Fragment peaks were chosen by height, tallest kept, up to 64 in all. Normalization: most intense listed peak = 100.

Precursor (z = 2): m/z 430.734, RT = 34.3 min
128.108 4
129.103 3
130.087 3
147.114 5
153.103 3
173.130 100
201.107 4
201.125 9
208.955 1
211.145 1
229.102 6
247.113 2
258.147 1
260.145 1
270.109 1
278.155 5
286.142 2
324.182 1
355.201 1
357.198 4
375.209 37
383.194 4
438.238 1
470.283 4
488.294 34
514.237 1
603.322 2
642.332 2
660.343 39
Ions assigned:
* 147.114 = y1+ +K
* 278.155 = y2+ +M
* 375.209 = y3+ +P
* 488.294 = y4+ +L
* 603.322 = y5+ +D
* 660.343 = y6+ +G
* 201.125 = b2+ +SL
* 258.147 = b3+ +G
* 129.103 = y1-H2O+
* 130.087 = y1-NH3+
* 260.145 = y2-H2O+
* 357.198 = y3-H2O+
* 470.283 = y4-H2O+
* 642.332 = y6-H2O+
* 173.130 = a2+
* 201.107 = internal PM-CO
* 211.145 = internal LP
* 229.102 = internal PM
* 286.142 = internal LGD
* 383.194 = internal GDLP
Likeliest peptide: SLGDLPMK
Estimated probability: 0.99
Intensity explained: 94%
Backbone bonds with an ion: 6 of 7
Protein: G protein-activated inward rectifier potassium channel 1 (KCNJ3, P48549)
Protein positions: 429-436
Stretches of unproven order: S1-L2

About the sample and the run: The sample derives from Homo sapiens. Frag. method: HCD.